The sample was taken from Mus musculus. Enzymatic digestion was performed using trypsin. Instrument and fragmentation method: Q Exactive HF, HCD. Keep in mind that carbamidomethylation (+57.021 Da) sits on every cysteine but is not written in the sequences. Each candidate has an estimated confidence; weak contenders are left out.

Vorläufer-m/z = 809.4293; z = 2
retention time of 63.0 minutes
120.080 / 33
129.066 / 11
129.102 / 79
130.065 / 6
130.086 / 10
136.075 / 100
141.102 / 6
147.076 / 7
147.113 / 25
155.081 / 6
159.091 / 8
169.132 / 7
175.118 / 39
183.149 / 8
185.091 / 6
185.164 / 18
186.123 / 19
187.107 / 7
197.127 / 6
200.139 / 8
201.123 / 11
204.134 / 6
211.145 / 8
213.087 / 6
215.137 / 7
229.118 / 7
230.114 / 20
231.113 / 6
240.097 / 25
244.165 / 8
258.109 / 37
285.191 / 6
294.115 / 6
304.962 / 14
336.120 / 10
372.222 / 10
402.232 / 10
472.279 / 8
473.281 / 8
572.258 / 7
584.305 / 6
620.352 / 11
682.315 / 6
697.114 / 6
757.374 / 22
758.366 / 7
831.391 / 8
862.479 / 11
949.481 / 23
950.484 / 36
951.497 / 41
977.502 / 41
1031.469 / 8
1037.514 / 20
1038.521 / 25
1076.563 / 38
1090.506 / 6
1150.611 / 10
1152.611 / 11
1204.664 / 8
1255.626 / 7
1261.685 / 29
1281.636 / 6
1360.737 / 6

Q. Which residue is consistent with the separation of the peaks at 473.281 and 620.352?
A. The distance between the peaks is 147.071, which fits the residue mass of phenylalanine (F), 147.068.

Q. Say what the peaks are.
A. 175.12 y1 +R, 473.28 y4 +GQL, 620.35 y5 +F, 862.48 y7 +EI, 977.50 y8 +D, 1076.56 y9 +V, 1204.66 y10 +K, 1261.69 y11 +G, 1360.74 y12 +V, 258.11 b2 +EQ, 240.10 b2-H2O, 230.11 a2, 285.19 int VGK, 120.08 Imm-F

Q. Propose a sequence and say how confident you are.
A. EQVGKVDEIFGQLR (firm)

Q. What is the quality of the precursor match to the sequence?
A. The calculated value is m/z 809.4334, and the resulting error is -5.0 ppm.

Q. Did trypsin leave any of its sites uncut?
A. Uncut after K5; total 1.

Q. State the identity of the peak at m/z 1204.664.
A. m/z 1204.664 represents y10, namely the last 10 residues (KVDEIFGQLR), charge 1+.

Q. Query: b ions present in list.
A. b2.